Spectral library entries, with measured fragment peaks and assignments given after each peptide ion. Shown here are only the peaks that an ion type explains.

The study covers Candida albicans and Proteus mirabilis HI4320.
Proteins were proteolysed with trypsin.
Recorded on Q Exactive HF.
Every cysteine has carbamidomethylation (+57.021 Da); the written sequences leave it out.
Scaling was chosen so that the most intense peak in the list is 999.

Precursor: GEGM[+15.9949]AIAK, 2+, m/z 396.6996
1) 159.077|999 (a2)
2) 129.103|717 (y1-H2O)
3) 147.113|674 (y1)
4) 218.150|670 (y2)
5) 276.101|632 (int. GM[+15.9949]A)
6) 542.330|578 (y6-CH4SO)
7) 130.087|485 (y1-NH3)
8) 402.270|327 (y4)
9) 606.330|321 (y6)
10) 187.071|310 (b2)
11) 331.234|247 (y3)
12) 200.139|110 (y2-H2O)
13) 244.092|93 (b3)
14) 485.308|63 (y5-CH4SO)
Estimated confidence: near certain, 99%

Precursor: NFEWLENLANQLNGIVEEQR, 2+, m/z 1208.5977
1) 391.161|999 (b3)
2) 262.118|789 (b2)
3) 303.177|497 (y2)
4) 660.332|465 (y5)
5) 944.476|405 (y8)
6) 1370.707|402 (y12)
7) 561.264|369 (y4)
8) 432.221|358 (y3)
9) 830.436|344 (y7)
10) 234.124|339 (a2)
11) 1299.666|325 (y11)
12) 175.119|296 (y1)
13) 159.092|293 (immonium W)
14) 1057.566|280 (y9)
15) 577.239|253 (b4)
16) 1726.862|176 (y15)
17) 120.081|175 (immonium F)
18) 245.094|173 (b2-NH3)
19) 357.176|170 (int. LEN)
20) 1597.817|166 (y14)
21) 1185.623|144 (y10)
22) 1483.761|131 (y13)
23) 300.170|130 (int. WL)
24) 316.128|129 (int. EW)
25) 272.176|127 (int. WL-CO)
26) 543.256|127 (y4-H2O)
27) 429.212|119 (int. EWL)
28) 1839.934|109 (y16)
29) 690.327|108 (b5)
30) 243.134|96 (int. LE)
31) 463.197|91 (int. FEW)
32) 1283.628|90 (y11-NH3+i)
33) 411.200|87 (int. EWL-H2O)
34) 414.208|87 (y3-H2O)
35) 228.134|86 (int. NL)
36) 286.151|79 (y2-NH3)
37) 819.364|79 (b6)
38) 1353.669|78 (y12-NH3)
39) 298.118|76 (int. EW-H2O)
40) 560.212|73 (b4-NH3)
41) 773.415|72 (y6)
42) 1709.844|70 (y15-NH3)
43) 1168.598|69 (y10-NH3)
44) 673.308|69 (b5-NH3)
45) 1029.473|66 (b8-NH3)
46) 244.092|66 (int. EN)
47) 277.119|64 (int. FE)
48) 1282.628|63 (y11-NH3)
49) 1046.485|62 (b8)
50) 158.092|62 (y1-NH3)
51) 373.147|61 (b3-H2O)
52) 288.134|58 (int. EW-CO)
53) 470.259|58 (int. LENL)
Estimated confidence: near certain, 99%

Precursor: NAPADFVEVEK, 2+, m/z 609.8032
1) 158.093|999 (a2)
2) 284.124|652 (int. PAD)
3) 431.193|365 (int. PADF)
4) 936.468|361 (y8)
5) 865.431|322 (y7)
6) 375.224|298 (y3)
7) 258.145|289 (y2-H2O)
8) 147.113|288 (y1)
9) 130.087|266 (y1-NH3)
10) 129.102|255 (y1-H2O)
11) 276.155|236 (y2)
12) 186.087|223 (b2)
13) 504.265|219 (y4)
14) 120.081|204 (immonium F)
15) 750.403|197 (y6)
16) 491.213|177 (int. DFVE)
17) 603.335|176 (y5)
18) 530.262|166 (int. PADFV)
19) 1033.523|150 (y9)
20) 362.173|146 (int. DFV)
21) 376.185|126 (int. FVE)
22) 475.253|122 (int. FVEV)
23) 486.255|122 (y4-H2O)
24) 334.140|111 (int. ADF)
25) 240.134|108 (int. APA)
26) 283.140|84 (b3)
27) 433.208|70 (int. ADFV)
28) 328.186|49 (int. VEV)
Estimated confidence: near certain, 99%